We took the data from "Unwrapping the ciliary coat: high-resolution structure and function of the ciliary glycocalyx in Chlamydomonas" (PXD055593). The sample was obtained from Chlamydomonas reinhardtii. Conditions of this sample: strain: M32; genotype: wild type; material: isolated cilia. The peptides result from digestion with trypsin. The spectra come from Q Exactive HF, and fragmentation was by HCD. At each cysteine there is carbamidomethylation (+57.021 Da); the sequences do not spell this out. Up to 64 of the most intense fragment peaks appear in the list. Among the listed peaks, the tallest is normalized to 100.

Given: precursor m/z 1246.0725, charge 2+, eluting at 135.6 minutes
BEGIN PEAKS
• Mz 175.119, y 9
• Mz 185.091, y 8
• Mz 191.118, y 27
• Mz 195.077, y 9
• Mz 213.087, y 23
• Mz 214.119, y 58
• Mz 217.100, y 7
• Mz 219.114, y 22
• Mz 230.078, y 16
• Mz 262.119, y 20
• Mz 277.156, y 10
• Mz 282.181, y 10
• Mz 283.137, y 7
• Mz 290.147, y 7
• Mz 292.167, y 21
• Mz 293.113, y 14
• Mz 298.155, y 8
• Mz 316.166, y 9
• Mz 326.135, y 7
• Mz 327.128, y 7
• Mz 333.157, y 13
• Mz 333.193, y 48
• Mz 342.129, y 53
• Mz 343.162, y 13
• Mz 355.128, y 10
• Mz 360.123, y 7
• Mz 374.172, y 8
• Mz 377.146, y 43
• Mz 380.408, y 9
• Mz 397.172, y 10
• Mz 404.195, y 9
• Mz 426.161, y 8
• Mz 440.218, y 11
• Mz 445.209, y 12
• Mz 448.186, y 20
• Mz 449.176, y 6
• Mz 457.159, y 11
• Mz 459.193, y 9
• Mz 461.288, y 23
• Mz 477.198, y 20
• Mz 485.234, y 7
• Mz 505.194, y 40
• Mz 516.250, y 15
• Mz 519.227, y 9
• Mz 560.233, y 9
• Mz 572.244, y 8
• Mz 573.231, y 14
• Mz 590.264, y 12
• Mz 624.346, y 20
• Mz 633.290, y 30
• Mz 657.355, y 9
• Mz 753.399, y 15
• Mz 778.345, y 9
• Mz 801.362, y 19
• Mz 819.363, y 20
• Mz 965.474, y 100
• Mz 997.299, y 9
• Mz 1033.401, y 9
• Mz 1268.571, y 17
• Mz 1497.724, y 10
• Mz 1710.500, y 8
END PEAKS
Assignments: 214.119 b(3); 316.166 y(2)-17; 333.157 AFN internal; 333.193 y(2); 342.129 PDE internal; 343.162 NDL internal; 377.146 FND internal; 404.195 AAFN internal; 448.186 AFND internal; 457.159 DPDE internal; 461.288 y(3); 505.194 PDEY internal; 572.244 b(6)-18; 573.231 b(6)-17; 590.264 b(6); 624.346 y(4); 633.290 PDEYK internal; 753.399 y(5); 819.363 PDEYKW internal; 965.474 y(7); 1268.571 y(10)
Best hit: AAAFNDLYELDTSDPDEYKWK
Match confidence: probable
Close rivals: none in contention
Modified residues: none; Calculated mass: 2490.1227 Da; Share of listed intensity explained: 56%; Precursor neutral mass: 2490.130 Da; Stretches of unproven order: F4-D6, L7-D11, T12-D14, P15-D16, W20-K21